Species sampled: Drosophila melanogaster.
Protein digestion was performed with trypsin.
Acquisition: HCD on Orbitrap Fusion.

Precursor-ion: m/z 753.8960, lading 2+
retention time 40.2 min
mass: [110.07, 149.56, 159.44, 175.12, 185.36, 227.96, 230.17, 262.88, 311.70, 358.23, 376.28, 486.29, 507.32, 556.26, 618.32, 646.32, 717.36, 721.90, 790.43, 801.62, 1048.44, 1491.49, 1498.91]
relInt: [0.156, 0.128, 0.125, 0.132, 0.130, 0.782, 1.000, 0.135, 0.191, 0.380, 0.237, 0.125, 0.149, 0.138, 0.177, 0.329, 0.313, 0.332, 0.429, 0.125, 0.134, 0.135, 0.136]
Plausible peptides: {"[TMT6plex]-QQC[Carbamidomethyl]APGEMK[TMT6plex]": 0.99}
PTMs: a TMT 6/10/11-plex tag on the N-terminus, carbamidomethylation on C3 and a TMT 6/10/11-plex tag on K9; Theoretical neutral mass: 1505.7736 Da; Matched intensity: 53%; Source protein: Serine protease ndl (ndl, P98159); Location: 2349-2357; Organism: Drosophila melanogaster
Matched peaks: 376.28 y1+, 507.32 y2+, 790.43 y5+, 358.23 b1+, 486.29 b2+, 646.32 b3+, 717.36 b4+, 618.32 a3+, 230.17 intact tag